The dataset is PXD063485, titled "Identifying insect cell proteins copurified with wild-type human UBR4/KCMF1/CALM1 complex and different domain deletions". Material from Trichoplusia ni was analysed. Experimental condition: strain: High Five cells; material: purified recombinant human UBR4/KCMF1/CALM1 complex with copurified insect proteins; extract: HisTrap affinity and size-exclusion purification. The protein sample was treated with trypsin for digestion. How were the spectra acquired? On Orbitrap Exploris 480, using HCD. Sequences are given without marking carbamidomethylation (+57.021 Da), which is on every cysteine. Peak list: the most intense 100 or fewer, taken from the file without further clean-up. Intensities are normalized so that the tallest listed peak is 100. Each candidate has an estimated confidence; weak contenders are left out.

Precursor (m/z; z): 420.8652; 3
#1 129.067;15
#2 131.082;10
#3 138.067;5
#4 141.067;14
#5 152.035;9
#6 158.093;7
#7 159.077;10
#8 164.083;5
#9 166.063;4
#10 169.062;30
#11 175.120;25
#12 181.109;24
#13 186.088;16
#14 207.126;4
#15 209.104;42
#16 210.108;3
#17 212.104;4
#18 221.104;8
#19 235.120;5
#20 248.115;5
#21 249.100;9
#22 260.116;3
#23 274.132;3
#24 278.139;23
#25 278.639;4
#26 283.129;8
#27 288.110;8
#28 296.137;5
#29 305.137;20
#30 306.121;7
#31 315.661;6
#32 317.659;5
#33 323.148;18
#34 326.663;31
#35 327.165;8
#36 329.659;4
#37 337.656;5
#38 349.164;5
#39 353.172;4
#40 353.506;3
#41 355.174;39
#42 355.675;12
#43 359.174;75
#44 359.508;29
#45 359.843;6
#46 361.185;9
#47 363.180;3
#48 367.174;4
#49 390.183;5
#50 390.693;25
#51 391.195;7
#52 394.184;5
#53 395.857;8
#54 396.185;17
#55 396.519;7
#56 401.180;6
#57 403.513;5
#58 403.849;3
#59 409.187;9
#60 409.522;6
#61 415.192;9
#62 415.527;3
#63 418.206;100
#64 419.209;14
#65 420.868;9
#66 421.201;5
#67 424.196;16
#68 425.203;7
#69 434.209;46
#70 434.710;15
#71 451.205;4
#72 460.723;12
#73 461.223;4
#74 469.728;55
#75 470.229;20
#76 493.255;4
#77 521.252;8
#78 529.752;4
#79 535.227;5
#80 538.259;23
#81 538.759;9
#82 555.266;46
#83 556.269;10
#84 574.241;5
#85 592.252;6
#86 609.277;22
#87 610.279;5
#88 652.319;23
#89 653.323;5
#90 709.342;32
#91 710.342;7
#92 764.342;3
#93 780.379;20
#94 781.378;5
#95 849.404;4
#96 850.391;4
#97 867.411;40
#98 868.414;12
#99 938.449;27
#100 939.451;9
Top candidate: GQHASAGPHGGER (confidence 0.99)
PTMs: none
Backbone bonds with an ion: 10 of 12
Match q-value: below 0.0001
Source protein: Sequestosome-1-like isoform X1 (LOC113496361, A0A7E5VT66)
Protein's organism: Trichoplusia ni
Observed mass: 1259.574 Da
Assigned peaks: 129.07 is internal AG | 131.08 is internal AS-28 | 141.07 is internal AS-18 | 158.09 is a2 | 159.08 is internal AS | 169.06 is b2-17 | 175.12 is y1 | 181.11 is internal HA-28 | 186.09 is b2 | 207.13 is internal PH-28 | 209.10 is internal HA | 210.11 is internal HA iso1 | 235.12 is internal PH | 278.14 is y5(2+) | 278.64 is y5(2+) iso1 | 296.14 is b7-18(2+) | 306.12 is b3-17 | 317.66 is y6-18(2+) | 323.15 is b3 | 326.66 is y6(2+) | 327.17 is y6(2+) iso1 | 349.16 is internal GPHG | 355.17 is y7(2+) | 355.68 is y7(2+) iso1 | 359.17 is y11(3+) | 359.51 is y11(3+) iso1 | 359.84 is y11(3+) iso2 | 361.19 is y3 | 363.18 is internal AGPH | 367.17 is internal HASA | 390.69 is y8(2+) | 391.20 is y8(2+) iso1 | 394.18 is b4 | 401.18 is y4-17 | 415.19 is parent-17(3+) | 415.53 is parent-17(3+) iso1 | 418.21 is y4 | 419.21 is y4 iso1 | 420.87 is parent(3+) | 421.20 is parent(3+) iso1 | 424.20 is internal QHAS | 425.20 is internal QHAS iso1 | 434.21 is y9(2+) | 434.71 is y9(2+) iso1 | 460.72 is y10-18(2+) | 461.22 is y10-18(2+) iso1 | 469.73 is y10(2+) | 470.23 is y10(2+) iso1 | 535.23 is b6-17 | 538.26 is y11(2+) | 538.76 is y11(2+) iso1 | 555.27 is y5 | 556.27 is y5 iso1 | 592.25 is b7-17 | 609.28 is b7 | 610.28 is b7 iso1 | 652.32 is y6 | 653.32 is y6 iso1 | 709.34 is y7 | 710.34 is y7 iso1 | 780.38 is y8 | 781.38 is y8 iso1 | 849.40 is y9-18 | 850.39 is y9-17 | 867.41 is y9 | 868.41 is y9 iso1 | 938.45 is y10 | 939.45 is y10 iso1